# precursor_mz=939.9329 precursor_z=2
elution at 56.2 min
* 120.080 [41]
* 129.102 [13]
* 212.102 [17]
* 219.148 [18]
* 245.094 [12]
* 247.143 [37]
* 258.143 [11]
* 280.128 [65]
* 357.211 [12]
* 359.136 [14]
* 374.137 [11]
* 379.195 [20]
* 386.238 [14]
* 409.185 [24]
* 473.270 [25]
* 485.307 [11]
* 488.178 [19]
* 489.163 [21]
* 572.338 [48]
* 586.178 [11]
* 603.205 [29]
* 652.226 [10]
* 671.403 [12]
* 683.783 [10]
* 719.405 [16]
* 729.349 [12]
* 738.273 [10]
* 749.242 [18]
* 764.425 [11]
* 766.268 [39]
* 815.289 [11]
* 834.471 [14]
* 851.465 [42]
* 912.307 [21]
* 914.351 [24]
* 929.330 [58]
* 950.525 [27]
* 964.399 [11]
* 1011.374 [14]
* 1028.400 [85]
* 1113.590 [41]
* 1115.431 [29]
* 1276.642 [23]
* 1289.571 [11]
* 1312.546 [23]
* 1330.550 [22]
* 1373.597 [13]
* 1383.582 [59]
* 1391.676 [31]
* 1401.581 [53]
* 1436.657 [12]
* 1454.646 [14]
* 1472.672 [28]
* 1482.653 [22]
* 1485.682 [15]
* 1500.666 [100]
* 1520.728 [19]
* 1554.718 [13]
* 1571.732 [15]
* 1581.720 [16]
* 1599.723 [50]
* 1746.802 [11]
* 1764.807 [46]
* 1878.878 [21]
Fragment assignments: y3 = 280.128, y4 = 379.195, y8 = 764.425, y9 = 851.465, y10 = 950.525, y11 = 1113.590, y12 = 1276.642, y13 = 1391.676, y14 = 1520.728, y16 = 1764.807, b2 = 212.102, b3 = 359.136, b4 = 488.178, b5 = 603.205, b6 = 766.268, b7 = 929.330, b8 = 1028.400, b9 = 1115.431, b11 = 1330.550, b12 = 1401.581, b13 = 1500.666, b14 = 1599.723, b15 = 1746.802, b5-NH3 = 586.178, b6-NH3 = 749.242, b7-NH3 = 912.307, b8-CH4SO = 964.399, b8-NH3 = 1011.374, b11-H2O = 1312.546, b12-H2O = 1383.582, b13-CH4SO = 1436.657, b13-H2O = 1482.653, b14-H2O = 1581.720, a6 = 738.273, a12 = 1373.597, a13 = 1472.672, a14 = 1571.732, int VF-CO = 219.148, int PM(+15.99) = 245.094, int VF = 247.143, int SAV = 258.143, int SAVV = 357.211, int PM(+15.99)E = 374.137, int KSAV = 386.238, int PM(+15.99)ED = 489.163, int PM(+15.99)EDY = 652.226, int PM(+15.99)EDYY = 815.289, F immonium = 120.080
Peptide: NPM(+15.99)EDYYVSKSAVVFGG
Est. probability: 99%
Other possibilities: none close
Precursor mass error: +0.4 ppm
Bonds covered: 14 of 16
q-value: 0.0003
Source protein: Metal cation symporter ZIP14 (SLC39A14, A5D7L5)
Protein's organism: Bos taurus
Neutral mass: 1877.851 Da
Residues whose order the peaks leave open: K10-S11

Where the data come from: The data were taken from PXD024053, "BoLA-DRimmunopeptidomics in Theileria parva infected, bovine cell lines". Sample: Bos taurus. Protease treatment was omitted before the peptides were measured.